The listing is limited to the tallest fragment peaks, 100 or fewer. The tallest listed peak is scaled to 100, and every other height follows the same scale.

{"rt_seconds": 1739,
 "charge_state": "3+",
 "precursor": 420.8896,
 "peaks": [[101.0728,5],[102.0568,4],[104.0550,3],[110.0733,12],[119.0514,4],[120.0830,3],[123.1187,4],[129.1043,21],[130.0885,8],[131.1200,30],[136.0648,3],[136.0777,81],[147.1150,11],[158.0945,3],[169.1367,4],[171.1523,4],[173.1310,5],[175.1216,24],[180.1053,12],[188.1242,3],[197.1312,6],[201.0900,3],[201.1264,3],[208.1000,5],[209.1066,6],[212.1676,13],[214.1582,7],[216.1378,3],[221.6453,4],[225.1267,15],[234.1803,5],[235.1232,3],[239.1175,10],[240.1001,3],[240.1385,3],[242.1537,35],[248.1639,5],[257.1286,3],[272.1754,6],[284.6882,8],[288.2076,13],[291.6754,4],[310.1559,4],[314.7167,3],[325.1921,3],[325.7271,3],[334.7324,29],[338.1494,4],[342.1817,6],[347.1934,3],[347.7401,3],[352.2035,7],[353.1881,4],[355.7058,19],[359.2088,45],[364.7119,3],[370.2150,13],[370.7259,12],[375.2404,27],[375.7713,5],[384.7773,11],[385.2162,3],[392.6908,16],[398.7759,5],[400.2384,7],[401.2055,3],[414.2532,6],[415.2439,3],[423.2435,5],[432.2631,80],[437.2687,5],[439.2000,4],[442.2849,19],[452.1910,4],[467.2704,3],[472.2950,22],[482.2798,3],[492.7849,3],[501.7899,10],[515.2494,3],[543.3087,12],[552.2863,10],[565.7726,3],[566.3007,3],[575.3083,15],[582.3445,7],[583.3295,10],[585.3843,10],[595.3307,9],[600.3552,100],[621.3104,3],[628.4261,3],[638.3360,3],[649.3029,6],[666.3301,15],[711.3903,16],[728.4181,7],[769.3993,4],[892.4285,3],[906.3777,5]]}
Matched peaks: E immonium = 102.06; H immonium = 110.07; Y immonium = 136.08; y1-NH3+ = 158.09; y1+ = 175.12; y3++ = 188.12; b2-H2O+ = 197.13; y2+ = 288.21; internal THA = 310.16; internal HAE = 338.15; b3+ = 352.20; y3+ = 375.24; y4-H2O+ = 414.25; b4+ = 423.24; y4+ = 432.26; internal THAE = 439.20; y9-NH3++ = 515.25; b5+ = 552.29; y10-NH3++ = 565.77; y5+ = 595.33; a6+ = 638.34; b6-NH3+ = 649.30; b6+ = 666.33; y8-NH3+ = 892.43
Peptide: LTHAENYGSIR - 99%
Formula: C54H85N17O18
Calculated mass: 1259.6258 Da
Precursor error: +16.7 ppm
Explained intensity: 32%
Bond coverage: 8 of 10
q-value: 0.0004
Measured neutral mass: 1259.647 Da

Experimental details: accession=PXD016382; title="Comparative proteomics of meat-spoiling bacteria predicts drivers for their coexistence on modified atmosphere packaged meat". The digest was prepared with trypsin. Data were collected with HCD fragmentation on Q Exactive HF-X.